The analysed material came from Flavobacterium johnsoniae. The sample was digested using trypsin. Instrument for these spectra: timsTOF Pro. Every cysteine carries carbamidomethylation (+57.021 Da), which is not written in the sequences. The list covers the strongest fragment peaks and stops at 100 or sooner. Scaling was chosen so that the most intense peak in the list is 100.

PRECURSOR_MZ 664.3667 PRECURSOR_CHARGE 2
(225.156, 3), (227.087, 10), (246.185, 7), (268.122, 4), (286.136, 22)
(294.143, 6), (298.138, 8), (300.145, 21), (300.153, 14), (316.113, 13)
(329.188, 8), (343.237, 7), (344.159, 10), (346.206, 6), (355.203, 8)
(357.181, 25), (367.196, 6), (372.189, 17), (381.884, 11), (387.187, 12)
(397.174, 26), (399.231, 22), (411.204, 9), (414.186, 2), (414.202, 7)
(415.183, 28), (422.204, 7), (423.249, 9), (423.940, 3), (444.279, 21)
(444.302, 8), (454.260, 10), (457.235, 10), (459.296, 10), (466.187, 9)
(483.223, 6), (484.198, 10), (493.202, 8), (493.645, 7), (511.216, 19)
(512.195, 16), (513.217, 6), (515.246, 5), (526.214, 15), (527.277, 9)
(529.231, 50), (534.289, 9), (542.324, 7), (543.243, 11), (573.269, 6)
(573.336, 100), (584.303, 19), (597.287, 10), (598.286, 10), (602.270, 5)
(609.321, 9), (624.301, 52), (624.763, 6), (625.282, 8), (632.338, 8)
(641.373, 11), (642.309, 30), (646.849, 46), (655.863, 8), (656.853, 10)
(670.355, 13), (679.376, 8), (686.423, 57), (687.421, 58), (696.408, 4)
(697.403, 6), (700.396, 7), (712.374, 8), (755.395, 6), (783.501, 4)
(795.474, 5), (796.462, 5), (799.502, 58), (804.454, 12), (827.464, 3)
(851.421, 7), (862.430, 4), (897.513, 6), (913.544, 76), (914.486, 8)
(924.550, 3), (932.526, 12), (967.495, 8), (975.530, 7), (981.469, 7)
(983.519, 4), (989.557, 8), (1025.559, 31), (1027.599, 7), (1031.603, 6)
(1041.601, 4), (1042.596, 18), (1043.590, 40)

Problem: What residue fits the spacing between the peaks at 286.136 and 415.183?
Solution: The gap equals 129.047 and corresponds to glutamate (E), which has a residue mass of 129.043.

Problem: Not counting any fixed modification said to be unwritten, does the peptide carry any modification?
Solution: None to report.

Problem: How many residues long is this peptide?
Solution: Residue count: 12.

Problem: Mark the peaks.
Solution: 286.14 is b3; 329.19 is y3-NH3; 346.21 is y3; 387.19 is a4; 397.17 is b4-H2O; 415.18 is b4; 459.30 is y4; 511.22 is b5-H2O; 512.20 is b5-NH3; 529.23 is b5; 573.34 is y5; 624.30 is b6-H2O; 625.28 is b6-NH3; 642.31 is b6; 655.86 is prec-NH3++; 686.42 is y6; 755.40 is b7; 799.50 is y7; 851.42 is b8-H2O; 913.54 is y8; 1025.56 is y9-NH3; 1042.60 is y9

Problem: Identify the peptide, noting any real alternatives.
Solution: EGVENILNLQAK (prob. 0.99)

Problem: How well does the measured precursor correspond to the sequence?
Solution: The expected m/z is 664.3644, making the error +3.4 ppm.

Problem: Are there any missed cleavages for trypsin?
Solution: It has none.

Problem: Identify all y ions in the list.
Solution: y3, y4, y5, y6, y7, y8 and y9.

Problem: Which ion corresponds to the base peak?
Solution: Ion y5 is the peak at m/z 573.336: the last 5 residues (NLQAK), charge 1+.